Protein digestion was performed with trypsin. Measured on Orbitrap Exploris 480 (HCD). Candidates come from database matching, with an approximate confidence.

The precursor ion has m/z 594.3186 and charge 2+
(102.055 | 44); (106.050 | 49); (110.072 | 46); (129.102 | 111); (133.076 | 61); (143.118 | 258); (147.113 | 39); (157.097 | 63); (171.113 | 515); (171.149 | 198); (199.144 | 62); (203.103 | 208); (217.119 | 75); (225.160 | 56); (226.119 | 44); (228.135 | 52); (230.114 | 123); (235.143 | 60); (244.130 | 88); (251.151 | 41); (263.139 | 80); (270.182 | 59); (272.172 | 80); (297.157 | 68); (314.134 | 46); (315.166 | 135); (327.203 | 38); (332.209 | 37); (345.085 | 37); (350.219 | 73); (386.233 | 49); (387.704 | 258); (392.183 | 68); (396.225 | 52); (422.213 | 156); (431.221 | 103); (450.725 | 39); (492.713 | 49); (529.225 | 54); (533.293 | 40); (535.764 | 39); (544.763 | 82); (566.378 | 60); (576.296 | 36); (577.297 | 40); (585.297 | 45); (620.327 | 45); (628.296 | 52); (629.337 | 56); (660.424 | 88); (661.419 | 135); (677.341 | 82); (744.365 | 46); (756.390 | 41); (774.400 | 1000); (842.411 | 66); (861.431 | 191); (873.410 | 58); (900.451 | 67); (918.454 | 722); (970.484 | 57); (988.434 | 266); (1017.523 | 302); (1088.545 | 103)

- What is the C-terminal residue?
  Lysine, written K.

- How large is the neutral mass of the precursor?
  Mass (neutral) 1186.623 Da, computed as (m/z − 1.00728) × 2.

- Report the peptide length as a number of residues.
  Residues: 13.

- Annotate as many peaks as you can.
  147.11 y1, 533.29 y5, 620.33 y6, 677.34 y7, 774.40 y8, 387.70 y8++, 861.43 y9, 431.22 y9++, 918.45 y10, 1017.52 y11, 171.11 b2, 270.18 b3, 327.20 b4, 129.10 y1-H2O, 756.39 y8-H2O, 422.21 y9-H2O++, 900.45 y10-H2O, 450.73 y10-H2O++, 396.23 b5-H2O, 143.12 a2, 157.10 VG internal, 226.12 VGS-H2O internal, 228.14 AVG internal, 244.13 VGS internal, 315.17 AVGS internal, 529.23 PGSGTE internal, 102.06 imm(E)

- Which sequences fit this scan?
  VAVGSPGSGTEVK
Estimated confidence: 99%

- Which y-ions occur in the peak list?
  y1, y5, y6, y7, y8, y9, y10 and y11.